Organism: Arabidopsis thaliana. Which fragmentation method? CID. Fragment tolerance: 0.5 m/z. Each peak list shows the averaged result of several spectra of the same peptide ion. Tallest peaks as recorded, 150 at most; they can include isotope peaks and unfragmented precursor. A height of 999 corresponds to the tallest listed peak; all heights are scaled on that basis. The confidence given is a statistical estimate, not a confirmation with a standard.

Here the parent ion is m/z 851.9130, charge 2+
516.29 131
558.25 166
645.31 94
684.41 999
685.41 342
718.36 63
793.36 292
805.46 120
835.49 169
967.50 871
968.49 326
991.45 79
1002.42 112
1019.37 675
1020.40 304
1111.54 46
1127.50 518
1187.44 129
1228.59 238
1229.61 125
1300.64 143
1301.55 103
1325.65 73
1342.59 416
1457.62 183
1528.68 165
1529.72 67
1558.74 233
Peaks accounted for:
m/z 516.29: y4
m/z 684.41: y6 +PA
m/z 967.50: y9 +GPE
m/z 1127.50: y10 +C(+57.02)
m/z 1228.59: y11 +T
m/z 1342.59: y12 +N
m/z 1457.62: y13 +D
m/z 793.36: b6
m/z 1019.37: b8 +PE
m/z 1187.44: b10 +PA
m/z 1300.64: b11 +L
m/z 1528.68: b13 +VE
m/z 1325.65: y12-NH3
m/z 558.25: b4-H2O
m/z 718.36: b5-H2O
m/z 1002.42: b8-NH3
m/z 991.45: a8
m/z 685.41: y6 iso1
m/z 968.49: y9 iso1
m/z 1020.40: b8 iso1
m/z 1229.61: y11 iso1
m/z 1301.55: b11 iso1
m/z 1529.72: b13 iso1
Match: (+144.10)-TDNTC(+57.02)GPEPALVER [near certain, 99%]
Modifications: an iTRAQ 4-plex tag on the N-terminus and carbamidomethylation on C5; Calculated monoisotopic mass: 1701.8114 Da; Explained intensity: 91%; Protein match: Violaxanthin de-epoxidase, chloroplastic (VDE1, Q39249)